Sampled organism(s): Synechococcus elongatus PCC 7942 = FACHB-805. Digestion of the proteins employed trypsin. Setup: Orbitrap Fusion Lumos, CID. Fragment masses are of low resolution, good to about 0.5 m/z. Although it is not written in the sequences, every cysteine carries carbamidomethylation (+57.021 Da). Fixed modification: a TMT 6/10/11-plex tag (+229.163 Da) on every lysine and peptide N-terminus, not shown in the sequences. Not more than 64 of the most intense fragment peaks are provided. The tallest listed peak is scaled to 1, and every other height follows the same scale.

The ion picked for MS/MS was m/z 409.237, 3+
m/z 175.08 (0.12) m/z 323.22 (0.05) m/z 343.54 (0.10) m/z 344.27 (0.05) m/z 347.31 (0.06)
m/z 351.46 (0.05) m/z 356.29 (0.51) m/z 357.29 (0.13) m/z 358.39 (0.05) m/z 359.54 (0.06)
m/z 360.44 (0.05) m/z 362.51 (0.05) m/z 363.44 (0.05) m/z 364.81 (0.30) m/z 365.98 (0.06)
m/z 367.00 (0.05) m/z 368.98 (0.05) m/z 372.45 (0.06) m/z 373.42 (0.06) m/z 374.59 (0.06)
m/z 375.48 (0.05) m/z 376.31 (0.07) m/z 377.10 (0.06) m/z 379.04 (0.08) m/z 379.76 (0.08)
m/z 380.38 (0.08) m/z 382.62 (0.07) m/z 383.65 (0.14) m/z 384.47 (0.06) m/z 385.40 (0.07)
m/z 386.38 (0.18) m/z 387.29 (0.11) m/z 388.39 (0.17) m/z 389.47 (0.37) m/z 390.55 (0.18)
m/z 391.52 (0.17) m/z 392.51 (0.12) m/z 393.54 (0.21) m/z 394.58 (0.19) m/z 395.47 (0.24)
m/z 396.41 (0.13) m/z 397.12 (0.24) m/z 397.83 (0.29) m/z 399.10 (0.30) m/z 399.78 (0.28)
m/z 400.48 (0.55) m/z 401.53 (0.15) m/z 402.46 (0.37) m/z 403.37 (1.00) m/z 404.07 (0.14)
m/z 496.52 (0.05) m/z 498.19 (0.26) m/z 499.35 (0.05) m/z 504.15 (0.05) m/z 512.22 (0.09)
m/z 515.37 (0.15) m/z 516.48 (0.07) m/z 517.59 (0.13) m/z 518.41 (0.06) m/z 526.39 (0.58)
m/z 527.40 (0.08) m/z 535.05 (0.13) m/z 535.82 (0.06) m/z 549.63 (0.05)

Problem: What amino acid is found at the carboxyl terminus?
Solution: Arginine, R.

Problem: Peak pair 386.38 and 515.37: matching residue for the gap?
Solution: Gap of 128.99 observed, consistent with residue mass 129.04 for glutamate (E).

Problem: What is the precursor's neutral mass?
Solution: M = (m/z − 1.00728) × 3 = 1224.689 Da.

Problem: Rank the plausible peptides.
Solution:
1. REGRPPER [90%]

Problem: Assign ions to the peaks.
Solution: y1 +R (175.08), y4 +PPE (498.19), y6++ +GR (356.29), b1 +R (386.38), b2 +E (515.37), b4++ +GR (364.81), b7++ +PPE (526.39), parent-H2O+++ (403.37), y4 M+1 (499.35), b2 M+1 (516.48)

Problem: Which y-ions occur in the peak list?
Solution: y1, y4 and y6.

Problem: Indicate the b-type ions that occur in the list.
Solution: b1, b2, b4 and b7.